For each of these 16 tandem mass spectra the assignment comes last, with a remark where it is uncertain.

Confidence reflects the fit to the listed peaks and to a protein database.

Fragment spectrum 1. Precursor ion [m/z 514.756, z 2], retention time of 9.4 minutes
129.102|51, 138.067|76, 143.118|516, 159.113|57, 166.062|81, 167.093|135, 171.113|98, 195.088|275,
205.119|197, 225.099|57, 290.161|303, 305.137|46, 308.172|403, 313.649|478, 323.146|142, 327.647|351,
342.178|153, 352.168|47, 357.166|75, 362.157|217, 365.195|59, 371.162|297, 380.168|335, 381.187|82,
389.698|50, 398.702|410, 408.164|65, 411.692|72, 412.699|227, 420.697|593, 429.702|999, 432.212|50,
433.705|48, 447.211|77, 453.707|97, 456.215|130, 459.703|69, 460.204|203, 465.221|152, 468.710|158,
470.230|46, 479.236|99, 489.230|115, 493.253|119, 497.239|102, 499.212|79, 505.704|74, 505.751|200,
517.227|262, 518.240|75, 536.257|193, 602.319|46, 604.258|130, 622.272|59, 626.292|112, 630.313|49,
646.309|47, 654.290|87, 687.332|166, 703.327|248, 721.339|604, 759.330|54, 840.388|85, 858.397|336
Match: AVHGQHGHSV (firm, 99%)
Intensity explained: 64%
Measured neutral mass: 1027.497 Da
Assigned peaks: 205.119 [y_2], 342.178 [y_3], 536.257 [y_5], 721.339 [y_7], 858.397 [y_8], 429.702 [y_8 2+], 479.236 [y_9 2+], 171.113 [b_2], 308.172 [b_3], 365.195 [b_4], 493.253 [b_5], 630.313 [b_6], 687.332 [b_7], 412.699 [b_8 2+], 456.215 [b_9 2+], 381.187 [y_4-H2O], 646.309 [y_6-H2O], 703.327 [y_7-H2O], 352.168 [y_7-H2O 2+], 840.388 [y_8-H2O], 420.697 [y_8-H2O 2+], 470.230 [y_9-H2O 2+], 290.161 [b_3-H2O], 447.211 [b_9-H2O 2+], 143.118 [a_2], 602.319 [a_6], 505.751 [parent-H2O 2+], 167.093 [internal-HG-CO], 195.088 [internal-HG], 225.099 [internal-HS], 323.146 [internal-HGQ], 380.168 [internal-GQHG], 460.204 [internal-HGQH]

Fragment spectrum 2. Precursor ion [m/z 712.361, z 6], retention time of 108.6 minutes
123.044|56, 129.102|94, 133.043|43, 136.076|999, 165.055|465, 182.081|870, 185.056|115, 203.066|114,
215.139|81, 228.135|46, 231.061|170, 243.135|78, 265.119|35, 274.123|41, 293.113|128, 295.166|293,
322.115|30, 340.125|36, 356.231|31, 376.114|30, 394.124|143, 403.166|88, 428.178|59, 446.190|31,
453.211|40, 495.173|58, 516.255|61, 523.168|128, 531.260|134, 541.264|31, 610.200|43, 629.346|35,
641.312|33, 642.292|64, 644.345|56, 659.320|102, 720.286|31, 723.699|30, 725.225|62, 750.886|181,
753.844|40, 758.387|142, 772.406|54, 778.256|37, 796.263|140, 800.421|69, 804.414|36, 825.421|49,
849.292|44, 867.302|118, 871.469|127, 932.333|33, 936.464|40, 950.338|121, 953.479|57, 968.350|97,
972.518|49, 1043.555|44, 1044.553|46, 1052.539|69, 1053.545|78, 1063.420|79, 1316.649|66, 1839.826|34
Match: DSHIVALEGEFIKSTARAN[Deamidated]ELEEQVGTWREKYERLY as its M+1 isotope (speculative, 35%); else DSHIVALEGEFIKSTARANELEEQVGTWREKYERLY as its M+2 isotope (speculative, 15%); else DSHIVALEGEFIKSTARANELEEQ[Deamidated]VGTWREKYERLY as its M+1 isotope (speculative, 10%)
Either deamidation, or the instrument picked a heavier isotope.
Measured neutral mass: 4268.122 Da (M+1 peak)
Assigned peaks, taking the likeliest candidate: 182.081 [y_1], 295.166 [y_2], 871.469 [y_6], 750.886 [y_11 2+], 800.421 [y_12 2+], 203.066 [b_2], 340.125 [b_3], 453.211 [b_4], 185.056 [b_2-H2O], 322.115 [b_3-H2O], 215.139 [internal-LE-CO], 228.135 [internal-QV], 243.135 [internal-LE], 265.119 [internal-YE-CO], 293.113 [internal-YE], 136.076 [Imm-Y]

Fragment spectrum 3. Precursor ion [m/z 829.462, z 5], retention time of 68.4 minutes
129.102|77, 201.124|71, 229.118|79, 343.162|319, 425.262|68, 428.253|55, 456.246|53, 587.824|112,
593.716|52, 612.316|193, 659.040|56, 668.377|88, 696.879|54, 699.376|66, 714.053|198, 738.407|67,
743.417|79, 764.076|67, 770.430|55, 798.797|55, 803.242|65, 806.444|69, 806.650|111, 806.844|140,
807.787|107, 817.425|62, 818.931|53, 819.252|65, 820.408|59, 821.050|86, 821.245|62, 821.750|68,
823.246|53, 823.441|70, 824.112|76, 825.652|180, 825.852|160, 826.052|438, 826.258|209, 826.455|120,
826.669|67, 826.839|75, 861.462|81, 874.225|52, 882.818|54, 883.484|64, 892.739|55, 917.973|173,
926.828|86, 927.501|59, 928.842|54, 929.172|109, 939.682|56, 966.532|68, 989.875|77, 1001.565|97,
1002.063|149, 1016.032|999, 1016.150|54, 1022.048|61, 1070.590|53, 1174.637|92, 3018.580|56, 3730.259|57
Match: DLLALLRERREPPPHAHPHALPEHLAPLQHHHHRL as its M+2 isotope (tentative, 60%)
Measured neutral mass: 4142.274 Da (M+2 peak)
Assigned peaks: 425.262 [y_3], 699.376 [y_5], 1174.637 [y_9], 587.824 [y_9 2+], 861.462 [y_14 2+], 1022.048 [y_17 2+], 1070.590 [y_18 2+], 714.053 [y_18 3+], 229.118 [b_2], 1001.565 [b_17 2+], 882.818 [b_23 3+], 989.875 [b_26 3+], 201.124 [a_2], 825.652 [parent-NH3 5+], 825.852 [parent-NH3 5+ M+1], 826.052 [parent-NH3 5+ M+2], 826.258 [parent-NH3 5+ M+3], 1002.063 [b_17 2+ M+1]

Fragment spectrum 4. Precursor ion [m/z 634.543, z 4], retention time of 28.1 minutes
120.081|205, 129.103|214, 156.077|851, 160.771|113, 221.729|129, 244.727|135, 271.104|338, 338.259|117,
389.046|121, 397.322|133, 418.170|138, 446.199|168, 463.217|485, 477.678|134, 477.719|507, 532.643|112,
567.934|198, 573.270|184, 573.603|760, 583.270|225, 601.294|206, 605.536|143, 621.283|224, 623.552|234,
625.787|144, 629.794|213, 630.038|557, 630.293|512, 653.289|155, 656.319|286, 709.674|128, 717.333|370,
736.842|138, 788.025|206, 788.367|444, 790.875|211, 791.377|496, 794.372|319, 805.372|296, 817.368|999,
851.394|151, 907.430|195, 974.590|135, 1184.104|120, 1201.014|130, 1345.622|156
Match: DRLSESEHFKNEHHNKQFDH as its M+1 isotope (firm, 99%)
Intensity explained: 68%
Measured neutral mass: 2534.143 Da (M+1 peak)
Assigned peaks: 156.077 [y_1], 271.104 [y_2], 418.170 [y_3], 788.367 [y_6], 463.217 [y_7 2+], 653.289 [y_10 2+], 717.333 [y_11 2+], 790.875 [y_12 2+], 573.270 [y_13 3+], 605.536 [y_19 4+], 601.294 [b_5], 817.368 [b_7], 477.719 [b_8 2+], 736.842 [b_12 2+], 805.372 [b_13 2+], 656.319 [y_5-H2O], 629.794 [parent-H2O 4+], 630.038 [parent-NH3 4+], 120.081 [Imm-F], 573.603 [y_13 3+ M+1], 630.293 [parent-NH3 4+ M+1], 791.377 [y_12 2+ M+1]

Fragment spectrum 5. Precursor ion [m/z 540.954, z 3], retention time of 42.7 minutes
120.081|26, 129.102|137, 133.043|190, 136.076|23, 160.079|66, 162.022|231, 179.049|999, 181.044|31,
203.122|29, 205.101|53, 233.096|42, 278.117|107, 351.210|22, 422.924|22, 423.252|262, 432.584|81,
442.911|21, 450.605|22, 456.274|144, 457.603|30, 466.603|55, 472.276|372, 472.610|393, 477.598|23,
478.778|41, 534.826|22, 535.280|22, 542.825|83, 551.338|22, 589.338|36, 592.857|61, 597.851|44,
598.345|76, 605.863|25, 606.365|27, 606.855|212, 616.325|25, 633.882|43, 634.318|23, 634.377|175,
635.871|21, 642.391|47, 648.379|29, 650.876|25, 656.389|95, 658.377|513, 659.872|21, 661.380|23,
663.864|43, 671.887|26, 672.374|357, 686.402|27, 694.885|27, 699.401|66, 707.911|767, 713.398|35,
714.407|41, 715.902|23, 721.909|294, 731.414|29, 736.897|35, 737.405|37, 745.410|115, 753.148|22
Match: MTNRLLARKQMVC[Carbamidomethyl] (firm, 99%)
Intensity explained: 40%
Measured neutral mass: 1619.840 Da
Assigned peaks: 179.049 [y_1], 278.117 [y_2], 694.885 [y_11 2+], 745.410 [y_12 2+], 233.096 [b_2], 616.325 [b_5], 478.778 [b_8 2+], 542.825 [b_9 2+], 606.855 [b_10 2+], 672.374 [b_11 2+], 721.909 [b_12 2+], 736.897 [y_12-NH3 2+], 597.851 [b_10-H2O 2+], 598.345 [b_10-NH3 2+], 663.864 [b_11-NH3 2+], 713.398 [b_12-NH3 2+], 205.101 [a_2], 535.280 [parent-NH3 3+], 133.043 [Imm-C(cam)], 737.405 [y_12-NH3 2+ M+1]

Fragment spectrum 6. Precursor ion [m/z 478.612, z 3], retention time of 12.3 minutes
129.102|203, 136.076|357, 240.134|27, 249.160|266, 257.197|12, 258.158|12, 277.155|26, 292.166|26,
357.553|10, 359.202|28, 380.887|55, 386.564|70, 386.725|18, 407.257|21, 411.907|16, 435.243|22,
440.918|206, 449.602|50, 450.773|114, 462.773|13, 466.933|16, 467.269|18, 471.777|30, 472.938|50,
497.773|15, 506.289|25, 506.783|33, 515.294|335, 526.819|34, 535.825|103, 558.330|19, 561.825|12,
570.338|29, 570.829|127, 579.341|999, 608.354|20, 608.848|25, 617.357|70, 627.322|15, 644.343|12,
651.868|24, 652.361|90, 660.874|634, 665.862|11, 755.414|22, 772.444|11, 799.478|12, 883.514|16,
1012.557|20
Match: LYKEKKERPRS (firm, 99%)
Intensity explained: 82%
Measured neutral mass: 1432.814 Da
Assigned peaks: 359.202 [y_3], 258.158 [y_4 2+], 644.343 [y_5], 772.444 [y_6], 386.725 [y_6 2+], 450.773 [y_7 2+], 515.294 [y_8 2+], 579.341 [y_9 2+], 386.564 [y_9 3+], 660.874 [y_10 2+], 440.918 [y_10 3+], 277.155 [b_2], 627.322 [y_5-NH3], 755.414 [y_6-NH3], 883.514 [y_7-NH3], 1012.557 [y_8-NH3], 506.289 [y_8-H2O 2+], 506.783 [y_8-NH3 2+], 570.338 [y_9-H2O 2+], 570.829 [y_9-NH3 2+], 651.868 [y_10-H2O 2+], 652.361 [y_10-NH3 2+], 249.160 [a_2], 472.938 [parent-NH3 3+], 257.197 [internal-KK], 292.166 [internal-YK], 136.076 [Imm-Y]

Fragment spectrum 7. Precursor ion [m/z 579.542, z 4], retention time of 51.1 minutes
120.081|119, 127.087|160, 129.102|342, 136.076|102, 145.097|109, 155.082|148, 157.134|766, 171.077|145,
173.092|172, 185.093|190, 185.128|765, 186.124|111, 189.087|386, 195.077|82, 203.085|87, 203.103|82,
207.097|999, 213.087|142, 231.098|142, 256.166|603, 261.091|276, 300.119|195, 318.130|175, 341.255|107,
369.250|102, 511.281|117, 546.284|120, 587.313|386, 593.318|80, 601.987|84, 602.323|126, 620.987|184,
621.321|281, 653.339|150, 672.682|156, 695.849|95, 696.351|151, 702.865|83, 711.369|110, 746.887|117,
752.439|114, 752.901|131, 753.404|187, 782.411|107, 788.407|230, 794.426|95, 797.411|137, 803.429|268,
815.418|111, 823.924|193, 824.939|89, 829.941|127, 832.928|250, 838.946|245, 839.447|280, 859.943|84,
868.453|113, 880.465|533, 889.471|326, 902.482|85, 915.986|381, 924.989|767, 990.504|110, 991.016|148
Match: LAALGKDKGKYTEETATAMETS (good, 90%)
Intensity explained: 64%
Measured neutral mass: 2314.139 Da
Assigned peaks: 207.097 [y_2], 185.128 [b_2], 256.166 [b_3], 369.250 [b_4], 752.901 [b_14 2+], 803.429 [b_15 2+], 838.946 [b_16 2+], 889.471 [b_17 2+], 593.318 [b_17 3+], 924.989 [b_18 2+], 990.504 [b_19 2+], 189.087 [y_2-H2O], 318.130 [y_3-H2O], 794.426 [b_15-H2O 2+], 829.941 [b_16-H2O 2+], 880.465 [b_17-H2O 2+], 915.986 [b_18-H2O 2+], 157.134 [a_2], 341.255 [a_4], 145.097 [internal-TA-CO], 155.082 [internal-TA-H2O], 173.092 [internal-TA], 186.124 [internal-GK], 203.085 [internal-AM], 203.103 [internal-TE-CO], 213.087 [internal-TE-H2O], 231.098 [internal-TE], 261.091 [internal-ME], 136.076 [Imm-Y], 753.404 [b_14 2+ M+1], 839.447 [b_16 2+ M+1]

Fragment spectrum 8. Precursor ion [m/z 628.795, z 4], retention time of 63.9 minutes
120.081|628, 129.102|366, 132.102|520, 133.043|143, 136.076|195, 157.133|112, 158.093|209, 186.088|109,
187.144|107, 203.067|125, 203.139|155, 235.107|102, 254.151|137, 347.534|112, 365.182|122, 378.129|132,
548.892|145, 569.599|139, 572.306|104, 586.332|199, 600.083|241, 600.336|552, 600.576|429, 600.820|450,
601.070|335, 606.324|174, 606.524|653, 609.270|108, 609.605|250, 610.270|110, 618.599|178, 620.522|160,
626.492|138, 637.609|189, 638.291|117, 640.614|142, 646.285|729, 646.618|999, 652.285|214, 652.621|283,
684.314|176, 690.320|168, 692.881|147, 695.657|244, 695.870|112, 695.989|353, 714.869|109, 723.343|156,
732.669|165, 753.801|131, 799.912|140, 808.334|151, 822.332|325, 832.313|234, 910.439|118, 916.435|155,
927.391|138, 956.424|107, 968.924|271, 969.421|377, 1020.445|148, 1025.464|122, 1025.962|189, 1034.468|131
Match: DDFTTHN[Deamidated]GHGATHNHPLTLQNAI (fair, 80%)
Measured neutral mass: 2511.151 Da
Assigned peaks: 132.102 [y_1], 203.139 [y_2], 378.129 [b_3], 832.313 [b_7], 753.801 [b_14 2+], 822.332 [b_15 2+], 927.391 [b_17 2+], 618.599 [b_17 3+], 652.285 [b_18 3+], 1034.468 [b_19 2+], 732.669 [b_20 3+], 968.924 [b_18-H2O 2+], 969.421 [b_18-NH3 2+], 1025.464 [b_19-H2O 2+], 1025.962 [b_19-NH3 2+], 203.067 [a_2], 120.081 [Imm-F], 652.621 [b_18 3+ M+1]

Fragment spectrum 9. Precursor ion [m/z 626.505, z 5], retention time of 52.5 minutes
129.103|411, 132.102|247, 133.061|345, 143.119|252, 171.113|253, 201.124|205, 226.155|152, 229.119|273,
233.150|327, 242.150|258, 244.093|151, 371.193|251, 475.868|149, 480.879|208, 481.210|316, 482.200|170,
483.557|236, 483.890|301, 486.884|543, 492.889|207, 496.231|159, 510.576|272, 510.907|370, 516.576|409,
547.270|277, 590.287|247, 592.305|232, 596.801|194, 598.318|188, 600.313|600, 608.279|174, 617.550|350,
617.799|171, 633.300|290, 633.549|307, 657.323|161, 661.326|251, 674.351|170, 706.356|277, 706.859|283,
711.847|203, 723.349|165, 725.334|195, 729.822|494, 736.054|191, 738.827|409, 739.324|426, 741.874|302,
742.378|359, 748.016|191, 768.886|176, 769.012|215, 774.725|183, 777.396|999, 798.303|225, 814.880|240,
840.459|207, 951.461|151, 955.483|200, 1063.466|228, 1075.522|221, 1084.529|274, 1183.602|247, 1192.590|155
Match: DQHTNSDHKPTNTVAAVEVEN[Deamidated]NKHVETL (good, 90%); else DQHTNSDHKPTNTVAAVEVENN[Deamidated]KHVETL (speculative, 5%)
The fragments leave the site open.
Intensity explained: 44%
Measured neutral mass: 3127.489 Da
Assigned peaks, taking the likeliest candidate: 132.102 [y_1], 233.150 [y_2], 598.318 [y_5], 840.459 [y_7], 955.483 [y_8], 1084.529 [y_9], 1183.602 [y_10], 592.305 [y_10 2+], 706.356 [y_12 2+], 741.874 [y_13 2+], 777.396 [y_14 2+], 244.093 [b_2], 482.200 [b_4], 798.303 [b_7], 1063.466 [b_9], 738.827 [b_13 2+], 492.889 [b_13 3+], 725.334 [b_20 3+], 768.886 [y_14-NH3 2+], 729.822 [b_13-H2O 2+], 814.880 [b_15-H2O 2+], 242.150 [internal-VAA], 371.193 [internal-AAVE], 706.859 [y_12 2+ M+1], 739.324 [b_13 2+ M+1], 742.378 [y_13 2+ M+1]

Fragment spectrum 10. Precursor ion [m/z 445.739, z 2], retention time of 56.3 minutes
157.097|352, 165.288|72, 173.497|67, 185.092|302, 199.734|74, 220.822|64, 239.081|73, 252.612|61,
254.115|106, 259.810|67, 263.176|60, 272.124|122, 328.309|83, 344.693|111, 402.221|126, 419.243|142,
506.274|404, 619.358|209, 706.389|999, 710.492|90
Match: SPSLSPFR (firm, 99%)
Intensity explained: 80%
Measured neutral mass: 889.463 Da
Assigned peaks: 419.243 [y_3], 506.274 [y_4], 619.358 [y_5], 706.389 [y_6], 402.221 [y_7 2+], 185.092 [b_2], 272.124 [b_3], 344.693 [y_6-H2O 2+], 254.115 [b_3-H2O], 157.097 [a_2]

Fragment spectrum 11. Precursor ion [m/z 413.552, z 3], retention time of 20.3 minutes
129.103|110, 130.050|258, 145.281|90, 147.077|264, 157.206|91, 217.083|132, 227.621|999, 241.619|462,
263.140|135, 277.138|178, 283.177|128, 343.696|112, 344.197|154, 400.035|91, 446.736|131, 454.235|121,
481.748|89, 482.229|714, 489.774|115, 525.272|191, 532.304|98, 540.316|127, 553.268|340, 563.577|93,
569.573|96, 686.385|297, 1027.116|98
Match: GRMHAPGKGISQ (fair, 75%); else GRMHAPGKGLSQ (speculative, 15%)
These differ only by I and L, which have the same mass.
Measured neutral mass: 1237.634 Da
Assigned peaks, taking the likeliest candidate: 147.077 [y_1], 686.385 [y_7], 343.696 [y_7 2+], 482.229 [b_4], 241.619 [b_4 2+], 553.268 [b_5], 277.138 [b_5 2+], 446.736 [b_9 2+], 130.050 [y_1-NH3], 217.083 [y_2-NH3], 454.235 [a_4], 525.272 [a_5], 283.177 [internal-PGK], 540.316 [internal-PGKGIS]

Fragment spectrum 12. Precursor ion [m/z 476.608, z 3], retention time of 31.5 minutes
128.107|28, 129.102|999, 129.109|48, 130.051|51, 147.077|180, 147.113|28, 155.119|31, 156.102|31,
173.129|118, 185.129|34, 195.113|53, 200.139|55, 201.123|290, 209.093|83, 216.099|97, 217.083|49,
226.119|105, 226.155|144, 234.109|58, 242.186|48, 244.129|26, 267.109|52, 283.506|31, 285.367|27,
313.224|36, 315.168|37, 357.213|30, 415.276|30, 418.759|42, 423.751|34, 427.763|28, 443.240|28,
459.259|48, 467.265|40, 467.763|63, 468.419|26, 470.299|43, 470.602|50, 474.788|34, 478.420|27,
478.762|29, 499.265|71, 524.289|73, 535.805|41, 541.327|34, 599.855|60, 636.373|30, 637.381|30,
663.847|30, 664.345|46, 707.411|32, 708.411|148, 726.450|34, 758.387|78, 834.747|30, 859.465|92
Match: DLKIAKGPGSPKQS as its M+2 isotope (good, 90%)
Intensity explained: 20%
Measured neutral mass: 1426.802 Da (M+2 peak)
Assigned peaks: 234.109 [y_2], 459.259 [y_4], 443.240 [y_9 2+], 478.762 [y_10 2+], 357.213 [b_3], 470.299 [b_4], 541.327 [b_5], 726.450 [b_7], 216.099 [y_2-H2O], 217.083 [y_2-NH3], 524.289 [b_11-NH3 2+], 201.123 [a_2]

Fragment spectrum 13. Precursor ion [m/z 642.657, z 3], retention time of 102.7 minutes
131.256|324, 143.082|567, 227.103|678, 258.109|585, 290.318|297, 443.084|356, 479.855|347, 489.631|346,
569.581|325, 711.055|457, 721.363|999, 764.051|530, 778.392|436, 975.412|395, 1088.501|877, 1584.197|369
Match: AADIPEIKLFGRWSC[Carbamidomethyl]Y (good, 90%)
Intensity explained: 45%
Measured neutral mass: 1924.949 Da
Assigned peaks: 975.412 [y_7], 1088.501 [y_8], 778.392 [y_12 2+], 143.082 [b_2], 258.109 [b_3], 227.103 [internal-PE]

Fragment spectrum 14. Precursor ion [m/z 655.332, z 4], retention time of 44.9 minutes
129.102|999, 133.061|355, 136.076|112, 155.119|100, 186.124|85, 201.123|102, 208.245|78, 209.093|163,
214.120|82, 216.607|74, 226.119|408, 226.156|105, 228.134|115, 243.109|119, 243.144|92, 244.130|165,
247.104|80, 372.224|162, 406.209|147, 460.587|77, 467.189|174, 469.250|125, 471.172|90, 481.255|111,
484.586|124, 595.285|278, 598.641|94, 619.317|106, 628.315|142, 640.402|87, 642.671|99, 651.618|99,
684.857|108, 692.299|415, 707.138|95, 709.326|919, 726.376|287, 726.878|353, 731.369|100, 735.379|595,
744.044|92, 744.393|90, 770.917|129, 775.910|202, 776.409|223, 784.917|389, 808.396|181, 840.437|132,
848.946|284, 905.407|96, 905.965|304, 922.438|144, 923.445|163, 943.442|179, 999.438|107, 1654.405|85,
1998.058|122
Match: DKKPEEDTPKSITVQNVNKYGNN (firm, 99%)
Intensity explained: 71%
Measured neutral mass: 2617.299 Da
Assigned peaks: 133.061 [y_1], 247.104 [y_2], 467.189 [y_4], 595.285 [y_5], 709.326 [y_6], 808.396 [y_7], 922.438 [y_8], 244.130 [b_2], 372.224 [b_3], 943.442 [b_8], 628.315 [b_11 2+], 684.857 [b_12 2+], 735.379 [b_13 2+], 784.917 [b_14 2+], 848.946 [b_15 2+], 905.965 [b_16 2+], 692.299 [y_6-NH3], 905.407 [y_8-NH3], 226.119 [b_2-H2O], 726.376 [b_13-H2O 2+], 775.910 [b_14-H2O 2+], 776.409 [b_14-NH3 2+], 840.437 [b_15-NH3 2+], 186.124 [internal-NV-CO], 201.123 [internal-SI], 214.120 [internal-NV], 226.156 [internal-KP], 228.134 [internal-VQ], 243.109 [internal-QN], 243.144 [internal-NK], 406.209 [internal-NKY], 471.172 [internal-PEED], 136.076 [Imm-Y], 726.878 [b_13-H2O 2+ M+1], 923.445 [y_8 M+1]

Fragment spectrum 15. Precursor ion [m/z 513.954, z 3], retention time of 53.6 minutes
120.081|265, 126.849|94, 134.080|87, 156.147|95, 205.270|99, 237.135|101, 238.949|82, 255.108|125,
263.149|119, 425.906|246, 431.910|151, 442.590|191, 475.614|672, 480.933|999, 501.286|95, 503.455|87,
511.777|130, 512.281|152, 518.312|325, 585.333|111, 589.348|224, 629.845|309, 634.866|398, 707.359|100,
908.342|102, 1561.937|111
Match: DRPRQANLAPRFV (good, 90%)
Intensity explained: 53%
Measured neutral mass: 1538.840 Da
Assigned peaks: 518.312 [y_4], 589.348 [y_5], 634.866 [y_11 2+], 475.614 [y_12 3+], 263.149 [b_4 2+], 511.777 [b_9 2+], 501.286 [y_4-NH3], 255.108 [b_2-NH3], 707.359 [b_6-NH3], 629.845 [b_11-NH3 2+], 120.081 [Imm-F], 512.281 [b_9 2+ M+1]

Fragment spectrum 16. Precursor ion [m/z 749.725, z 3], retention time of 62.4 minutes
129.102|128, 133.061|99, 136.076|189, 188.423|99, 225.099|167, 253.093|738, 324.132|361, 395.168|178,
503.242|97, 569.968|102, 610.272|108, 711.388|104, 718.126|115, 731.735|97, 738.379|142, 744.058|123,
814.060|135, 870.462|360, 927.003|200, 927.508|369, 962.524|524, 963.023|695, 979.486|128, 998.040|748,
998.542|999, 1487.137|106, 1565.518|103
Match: DHAALAQERQQLQAARQELA (tentative, 60%)
Measured neutral mass: 2246.153 Da
Assigned peaks: 870.462 [y_15 2+], 927.003 [y_16 2+], 962.524 [y_17 2+], 998.040 [y_18 2+], 711.388 [y_19 3+], 253.093 [b_2], 324.132 [b_3], 395.168 [b_4], 225.099 [a_2], 927.508 [y_16 2+ M+1], 963.023 [y_17 2+ M+1], 998.542 [y_18 2+ M+1]

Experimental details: The sample derives from Trichoplusia ni. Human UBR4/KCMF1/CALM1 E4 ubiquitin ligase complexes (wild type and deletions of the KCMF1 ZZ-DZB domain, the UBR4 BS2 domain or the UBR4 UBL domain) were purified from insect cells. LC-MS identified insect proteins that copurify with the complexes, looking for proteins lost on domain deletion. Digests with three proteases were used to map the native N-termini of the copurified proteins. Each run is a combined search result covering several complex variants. Digestion enzyme: Asp-N. Instrument = Orbitrap Exploris 480; fragmentation = HCD.